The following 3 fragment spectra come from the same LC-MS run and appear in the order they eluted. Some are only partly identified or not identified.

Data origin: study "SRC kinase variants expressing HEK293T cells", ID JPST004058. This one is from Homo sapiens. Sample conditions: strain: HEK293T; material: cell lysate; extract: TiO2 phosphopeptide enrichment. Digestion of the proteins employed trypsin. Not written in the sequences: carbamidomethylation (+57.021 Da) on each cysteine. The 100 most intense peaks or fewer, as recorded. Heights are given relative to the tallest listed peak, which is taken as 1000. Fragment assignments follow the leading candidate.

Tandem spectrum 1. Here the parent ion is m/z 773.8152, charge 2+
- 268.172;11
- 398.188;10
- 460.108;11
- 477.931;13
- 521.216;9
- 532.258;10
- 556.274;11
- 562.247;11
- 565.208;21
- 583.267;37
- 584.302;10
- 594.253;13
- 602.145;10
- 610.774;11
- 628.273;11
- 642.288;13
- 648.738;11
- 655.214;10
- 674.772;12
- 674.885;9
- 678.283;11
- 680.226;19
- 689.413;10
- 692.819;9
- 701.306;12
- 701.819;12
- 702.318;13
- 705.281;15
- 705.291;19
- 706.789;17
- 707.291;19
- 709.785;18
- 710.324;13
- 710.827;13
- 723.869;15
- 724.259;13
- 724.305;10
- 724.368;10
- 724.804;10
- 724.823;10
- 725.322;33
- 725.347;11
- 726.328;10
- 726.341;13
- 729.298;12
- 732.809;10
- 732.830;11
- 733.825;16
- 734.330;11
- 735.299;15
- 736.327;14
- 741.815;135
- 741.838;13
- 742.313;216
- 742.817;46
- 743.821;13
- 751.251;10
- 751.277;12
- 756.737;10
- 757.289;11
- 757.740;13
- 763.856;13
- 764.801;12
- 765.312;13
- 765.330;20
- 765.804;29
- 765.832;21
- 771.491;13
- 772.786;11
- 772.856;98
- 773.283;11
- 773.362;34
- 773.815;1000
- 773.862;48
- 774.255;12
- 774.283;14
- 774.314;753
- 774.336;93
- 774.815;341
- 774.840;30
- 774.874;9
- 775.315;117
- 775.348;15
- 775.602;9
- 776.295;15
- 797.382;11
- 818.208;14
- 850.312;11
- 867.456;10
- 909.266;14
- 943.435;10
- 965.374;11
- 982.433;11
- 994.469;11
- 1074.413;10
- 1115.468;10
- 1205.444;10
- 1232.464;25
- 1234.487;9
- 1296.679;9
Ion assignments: 680.226: y4, 751.251: y5, 850.312: y6, 648.738: y10^2+, 705.281: y11^2+, 398.188: b3, 583.267: b5, 982.433: b9, 1074.413: y8-H2O, 724.823: precursor-H3PO4^2+, 741.815: precursor-CH4SO^2+, 764.801: precursor-H2O^2+, 765.312: precursor-NH3^2+, 773.815: precursor^2+, 742.313: precursor-CH4SO^2+ M+1, 742.817: precursor-CH4SO^2+ M+2
Sequence: HIM[Oxidation]GQNVADY[Phospho]M[Oxidation]R - probable, 90%

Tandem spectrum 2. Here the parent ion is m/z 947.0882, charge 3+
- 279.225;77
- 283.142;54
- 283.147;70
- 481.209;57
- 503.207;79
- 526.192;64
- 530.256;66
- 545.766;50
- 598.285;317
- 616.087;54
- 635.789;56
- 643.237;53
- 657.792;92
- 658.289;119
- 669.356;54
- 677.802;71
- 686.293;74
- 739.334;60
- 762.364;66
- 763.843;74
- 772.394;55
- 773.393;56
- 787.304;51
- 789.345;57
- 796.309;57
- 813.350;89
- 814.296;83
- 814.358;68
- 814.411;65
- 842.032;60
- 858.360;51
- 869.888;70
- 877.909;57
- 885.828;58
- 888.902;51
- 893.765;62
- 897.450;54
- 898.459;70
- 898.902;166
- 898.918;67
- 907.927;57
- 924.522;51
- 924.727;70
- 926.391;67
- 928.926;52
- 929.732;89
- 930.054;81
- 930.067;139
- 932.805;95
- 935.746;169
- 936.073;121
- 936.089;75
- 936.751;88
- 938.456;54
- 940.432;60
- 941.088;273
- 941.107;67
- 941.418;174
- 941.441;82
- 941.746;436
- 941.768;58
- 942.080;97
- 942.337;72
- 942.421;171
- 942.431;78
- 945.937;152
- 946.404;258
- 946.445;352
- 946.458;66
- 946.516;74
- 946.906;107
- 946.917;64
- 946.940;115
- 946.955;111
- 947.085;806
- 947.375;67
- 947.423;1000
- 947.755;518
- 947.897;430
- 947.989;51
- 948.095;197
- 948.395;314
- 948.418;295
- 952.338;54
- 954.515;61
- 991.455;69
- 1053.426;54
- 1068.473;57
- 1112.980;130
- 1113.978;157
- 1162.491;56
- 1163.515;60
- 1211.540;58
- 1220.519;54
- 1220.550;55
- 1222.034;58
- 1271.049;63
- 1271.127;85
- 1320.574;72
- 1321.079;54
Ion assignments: 772.394: y7, 877.909: y16^2+, 991.455: y18^2+, 1112.980: y19^2+, 1162.491: y20^2+, 1320.574: y23^2+, 283.142: b3-H2O, 598.285: b6-NH3, 941.088: precursor-H2O^3+, 947.085: precursor^3+, 941.418: precursor-H2O^3+ M+1, 941.746: precursor-H2O^3+ M+2, 942.080: precursor-H2O^3+ M+3, 947.423: precursor^3+ M+1, 947.755: precursor^3+ M+2, 948.095: precursor^3+ M+3, 1321.079: y23^2+ M+1
Sequence: QATTNVY[Phospho]QVQTGSEYTDTSNHSSLK - probable, 85%

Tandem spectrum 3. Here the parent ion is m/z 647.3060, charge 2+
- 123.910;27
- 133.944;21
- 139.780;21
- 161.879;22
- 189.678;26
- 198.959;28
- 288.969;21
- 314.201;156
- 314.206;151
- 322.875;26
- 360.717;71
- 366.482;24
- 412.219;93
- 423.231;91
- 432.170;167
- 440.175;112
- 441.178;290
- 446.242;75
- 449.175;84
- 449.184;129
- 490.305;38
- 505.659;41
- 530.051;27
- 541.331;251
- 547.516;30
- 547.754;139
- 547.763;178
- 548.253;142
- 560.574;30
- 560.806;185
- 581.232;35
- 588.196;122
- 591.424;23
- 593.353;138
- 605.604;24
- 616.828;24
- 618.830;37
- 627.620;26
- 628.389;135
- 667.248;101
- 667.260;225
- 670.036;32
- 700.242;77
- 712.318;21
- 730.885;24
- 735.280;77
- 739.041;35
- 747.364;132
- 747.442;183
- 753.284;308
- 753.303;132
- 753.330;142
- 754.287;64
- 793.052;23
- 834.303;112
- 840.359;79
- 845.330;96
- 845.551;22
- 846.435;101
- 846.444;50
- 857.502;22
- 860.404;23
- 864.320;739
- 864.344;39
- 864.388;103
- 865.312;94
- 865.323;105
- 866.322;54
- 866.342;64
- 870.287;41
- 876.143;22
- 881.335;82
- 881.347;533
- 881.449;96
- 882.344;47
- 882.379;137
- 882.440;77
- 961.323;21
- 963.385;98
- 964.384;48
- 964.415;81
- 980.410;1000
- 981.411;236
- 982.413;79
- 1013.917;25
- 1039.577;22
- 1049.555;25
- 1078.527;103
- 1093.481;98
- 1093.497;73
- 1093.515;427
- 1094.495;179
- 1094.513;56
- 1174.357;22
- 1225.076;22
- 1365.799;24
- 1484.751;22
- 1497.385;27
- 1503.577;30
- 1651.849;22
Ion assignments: 423.231: y3, 753.284: y5, 881.347: y6, 441.178: y6^2+, 980.410: y7, 1093.497: y8, 314.206: b3, 541.331: b5, 735.280: y5-H2O, 864.320: y6-NH3, 432.170: y6-H2O^2+, 963.385: y7-NH3, 754.287: y5 M+1, 882.344: y6 M+1, 964.384: y7-NH3 M+1, 981.411: y7 M+1, 982.413: y7 M+2
Sequence: SLLVQSY[Phospho]FEK - favoured, 70%